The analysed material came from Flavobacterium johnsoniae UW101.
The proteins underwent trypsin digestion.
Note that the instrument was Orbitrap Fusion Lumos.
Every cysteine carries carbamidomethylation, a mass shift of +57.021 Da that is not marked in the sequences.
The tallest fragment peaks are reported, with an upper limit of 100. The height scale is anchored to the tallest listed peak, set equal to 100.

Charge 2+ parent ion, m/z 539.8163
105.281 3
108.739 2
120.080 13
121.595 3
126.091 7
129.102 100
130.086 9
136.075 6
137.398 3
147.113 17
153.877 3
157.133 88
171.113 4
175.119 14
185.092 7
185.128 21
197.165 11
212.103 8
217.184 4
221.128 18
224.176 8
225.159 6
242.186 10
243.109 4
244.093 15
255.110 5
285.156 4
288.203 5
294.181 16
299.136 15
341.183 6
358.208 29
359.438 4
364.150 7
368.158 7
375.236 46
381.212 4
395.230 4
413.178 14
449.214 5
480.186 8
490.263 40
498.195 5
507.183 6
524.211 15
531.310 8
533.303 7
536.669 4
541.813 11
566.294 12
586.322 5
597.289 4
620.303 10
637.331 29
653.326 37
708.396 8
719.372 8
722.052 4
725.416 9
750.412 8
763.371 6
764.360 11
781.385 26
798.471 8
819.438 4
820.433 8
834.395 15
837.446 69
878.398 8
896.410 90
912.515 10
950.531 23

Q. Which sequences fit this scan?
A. {"KLSIAGNTFK": "99%"}

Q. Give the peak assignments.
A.
ion	m/z
y1	147.113
y2	294.181
y3	395.230
y5	566.294
y6	637.331
y7	750.412
y8	837.446
y9	950.531
b2	242.186
y1-H2O	129.102
y1-NH3	130.086
y6-NH3	620.303
y8-H2O	819.438
b2-H2O	224.176
b2-NH3	225.159
AGN internal	243.109
Imm-F	120.080
Apparently also in the isolation window: AIDQYDSIR [z=2] - y1 175.119, b2 185.128, y2 288.203, y3 375.236, y4 490.263, y5 653.326, y6 781.385, y7 896.410